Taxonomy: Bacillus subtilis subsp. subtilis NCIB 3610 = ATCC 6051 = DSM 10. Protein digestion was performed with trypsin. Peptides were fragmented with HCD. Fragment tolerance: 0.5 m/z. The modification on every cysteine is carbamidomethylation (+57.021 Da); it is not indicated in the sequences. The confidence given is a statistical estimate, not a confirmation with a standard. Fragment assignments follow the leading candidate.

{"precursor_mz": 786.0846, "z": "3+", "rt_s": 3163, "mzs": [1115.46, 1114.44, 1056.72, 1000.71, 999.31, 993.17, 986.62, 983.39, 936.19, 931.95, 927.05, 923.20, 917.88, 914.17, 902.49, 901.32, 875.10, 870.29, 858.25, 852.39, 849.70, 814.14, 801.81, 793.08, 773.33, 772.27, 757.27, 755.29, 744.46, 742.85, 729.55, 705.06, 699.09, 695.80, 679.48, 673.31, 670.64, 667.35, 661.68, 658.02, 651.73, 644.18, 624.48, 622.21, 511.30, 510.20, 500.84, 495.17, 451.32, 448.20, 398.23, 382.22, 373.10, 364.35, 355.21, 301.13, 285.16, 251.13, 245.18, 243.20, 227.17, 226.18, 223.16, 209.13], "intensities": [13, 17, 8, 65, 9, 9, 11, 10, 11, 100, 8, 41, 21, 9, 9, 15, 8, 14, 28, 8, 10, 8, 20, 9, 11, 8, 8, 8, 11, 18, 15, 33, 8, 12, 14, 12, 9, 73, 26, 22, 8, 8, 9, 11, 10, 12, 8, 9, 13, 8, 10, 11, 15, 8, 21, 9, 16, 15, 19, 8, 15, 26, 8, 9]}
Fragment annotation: y2 +LI = 245.18 | y4 +HL = 495.17 | y7 +DLF = 870.29 | y8 +E = 999.31 | y13^2+ = 793.08 | b2 +KP = 226.18 | b3 +F = 373.10 | b4 +H = 510.20 | b5 +Y = 673.31 | b6 +V = 772.27 | b7 +E = 901.32 | b7^2+ = 451.32 | b8 +V = 1000.71 | b11^2+ +NKD = 679.48 | b13^2+ +ED = 801.81 | b14^2+ +L = 858.25 | b15^2+ +F = 931.95 | b16^3+ +H = 667.35 | b17^2+ +L = 1056.72 | y7-H2O = 852.39 | y10^2+ or b10^2+ = 622.21 | b17^3+ or y17-H2O^3+ = 705.06 | b8-NH3 or y16-H2O^2+ = 983.39 | b7 isotope = 902.49
Peptide candidates:
1. KPFHYVEVNKDEDLFHLLI (98%)
Modifications: none
Calculated mass: 2355.2263 Da
Mass error: +2.4 ppm
Intensity explained: 52%
Bonds covered: 14 of 18
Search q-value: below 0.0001
Source protein: L-threonine dehydratase biosynthetic IlvA (ilvA, P37946)
Organism: Bacillus subtilis
Observed mass: 2355.232 Da
Residues whose order the peaks leave open: K1-P2, N9-D11